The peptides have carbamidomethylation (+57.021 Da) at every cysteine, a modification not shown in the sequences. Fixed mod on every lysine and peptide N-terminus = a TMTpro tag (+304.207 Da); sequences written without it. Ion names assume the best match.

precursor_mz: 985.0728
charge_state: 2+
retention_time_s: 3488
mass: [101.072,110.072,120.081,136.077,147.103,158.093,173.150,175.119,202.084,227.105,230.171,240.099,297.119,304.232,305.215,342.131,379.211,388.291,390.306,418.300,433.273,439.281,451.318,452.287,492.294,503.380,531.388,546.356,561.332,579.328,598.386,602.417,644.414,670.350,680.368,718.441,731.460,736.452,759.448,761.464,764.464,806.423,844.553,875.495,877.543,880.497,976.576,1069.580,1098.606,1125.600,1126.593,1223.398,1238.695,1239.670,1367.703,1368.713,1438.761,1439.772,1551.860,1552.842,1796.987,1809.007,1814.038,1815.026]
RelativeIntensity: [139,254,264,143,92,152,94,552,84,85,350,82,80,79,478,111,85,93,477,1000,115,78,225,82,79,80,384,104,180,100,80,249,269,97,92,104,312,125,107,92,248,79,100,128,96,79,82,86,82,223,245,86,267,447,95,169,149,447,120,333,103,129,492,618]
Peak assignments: [(175.119, "y1+"), (379.211, "y3+"), (492.294, "y4+"), (579.328, "y5+"), (680.368, "y6+"), (880.497, "y8+"), (1125.600, "y11+"), (1238.695, "y12+"), (1367.703, "y13+"), (1438.761, "y14+"), (1551.860, "y15+"), (418.300, "b1+"), (531.388, "b2+"), (602.417, "b3+"), (731.460, "b4+"), (844.553, "b5+"), (158.093, "y1-NH3+"), (390.306, "a1+"), (503.380, "a2+"), (120.081, "immonium F"), (305.215, "tag ion")]
Interpretation: LIAELGSTSITSLGFR
Reliability: 99%
PTMs: only the fixed ones | Chemical formula: C82[13C]7H150N20[15N]2O27 | Calculated monoisotopic mass: 1968.1216 Da | Precursor error: +4.8 ppm | Explained intensity: 43% | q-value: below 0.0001 | Protein match: Protein FAM3C (Fam3c, Q91VU0) | Location: 164-179 | Organism: Mus musculus

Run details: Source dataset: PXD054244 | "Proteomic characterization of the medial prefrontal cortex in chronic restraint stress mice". The sample is from Mus musculus. Medial prefrontal cortex lysed in SDS buffer with protease inhibitors, reduced with DTT, alkylated with iodoacetamide, acetone precipitated, digested, TMT labelled; LC-MS/MS on Orbitrap Fusion Lumos. Recorded for this sample: material: medial prefrontal cortex. The digesting enzyme was trypsin. MS/MS acquired on Orbitrap Fusion Lumos.